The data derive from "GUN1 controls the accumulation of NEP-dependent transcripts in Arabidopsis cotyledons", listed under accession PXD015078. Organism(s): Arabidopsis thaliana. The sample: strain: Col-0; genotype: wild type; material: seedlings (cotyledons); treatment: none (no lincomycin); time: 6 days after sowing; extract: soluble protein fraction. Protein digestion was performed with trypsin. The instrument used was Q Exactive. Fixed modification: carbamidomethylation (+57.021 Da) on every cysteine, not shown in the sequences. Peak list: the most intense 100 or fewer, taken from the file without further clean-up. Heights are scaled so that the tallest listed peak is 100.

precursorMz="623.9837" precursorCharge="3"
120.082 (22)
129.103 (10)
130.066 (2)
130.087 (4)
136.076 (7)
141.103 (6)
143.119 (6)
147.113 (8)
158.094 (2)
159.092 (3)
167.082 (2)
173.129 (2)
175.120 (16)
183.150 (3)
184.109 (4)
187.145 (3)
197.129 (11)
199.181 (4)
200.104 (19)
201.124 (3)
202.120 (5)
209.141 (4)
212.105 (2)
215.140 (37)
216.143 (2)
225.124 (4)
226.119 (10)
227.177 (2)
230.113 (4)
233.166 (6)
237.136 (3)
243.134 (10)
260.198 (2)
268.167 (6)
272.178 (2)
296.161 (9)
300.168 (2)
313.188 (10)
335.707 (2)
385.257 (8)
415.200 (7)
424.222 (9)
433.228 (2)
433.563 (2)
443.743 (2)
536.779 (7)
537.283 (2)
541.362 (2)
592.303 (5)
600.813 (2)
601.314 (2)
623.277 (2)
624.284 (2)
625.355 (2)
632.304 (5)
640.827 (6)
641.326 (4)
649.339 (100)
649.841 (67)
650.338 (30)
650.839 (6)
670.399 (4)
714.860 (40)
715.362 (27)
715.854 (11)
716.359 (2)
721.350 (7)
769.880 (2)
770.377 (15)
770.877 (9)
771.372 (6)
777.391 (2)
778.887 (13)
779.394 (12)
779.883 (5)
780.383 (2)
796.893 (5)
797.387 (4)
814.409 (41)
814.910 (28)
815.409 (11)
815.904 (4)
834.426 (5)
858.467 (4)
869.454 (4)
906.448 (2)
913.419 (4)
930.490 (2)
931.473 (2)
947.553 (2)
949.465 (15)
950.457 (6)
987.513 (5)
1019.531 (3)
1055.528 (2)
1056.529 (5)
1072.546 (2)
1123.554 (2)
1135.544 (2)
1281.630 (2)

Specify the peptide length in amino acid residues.
Peptide length = 15 residues.

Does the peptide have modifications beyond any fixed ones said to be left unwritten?
No modifications to list.

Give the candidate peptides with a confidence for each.
ELAQMPQWSEERPLR (0.99)

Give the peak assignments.
y1-NH3 at 158.094, Imm-W at 159.092, y1 at 175.120, AQ internal at 200.104, a2 at 215.140, a2 13C at 216.143, b2-H2O at 225.124, PQ internal at 226.119, b2 at 243.134, b3-H2O at 296.161, LAQ internal at 313.188, y5^2 at 335.707, y3 at 385.257, b4-H2O at 424.222, y7^2 at 443.743, y8^2 at 536.779, y8^2 13C at 537.283, y4 at 541.362, y9-NH3^2 at 592.303, y9^2 at 600.813, y9^2 13C at 601.314, y10-NH3^2 at 640.827, y10-NH3^2 13C at 641.326, y10^2 at 649.339, y10^2 13C at 649.841, y10^2 13C2 at 650.338, y10^2 13C3 at 650.839, y5 at 670.399, y11^2 at 714.860, y11^2 13C at 715.362, y12-H2O^2 at 769.880, y12-NH3^2 at 770.377, y12-NH3^2 13C at 770.877, y12-NH3^2 13C2 at 771.372, y12^2 at 778.887, y12^2 13C at 779.394, y13^2 at 814.409, y13^2 13C at 814.910, y13^2 13C2 at 815.409, y13^2 13C3 at 815.904, y7-NH3 at 869.454, y8-NH3 at 1055.528, y8 at 1072.546

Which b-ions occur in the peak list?
b2.

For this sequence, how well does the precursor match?
m/z (calc) = 623.9807; error = +4.8 ppm.

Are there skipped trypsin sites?
No missed sites.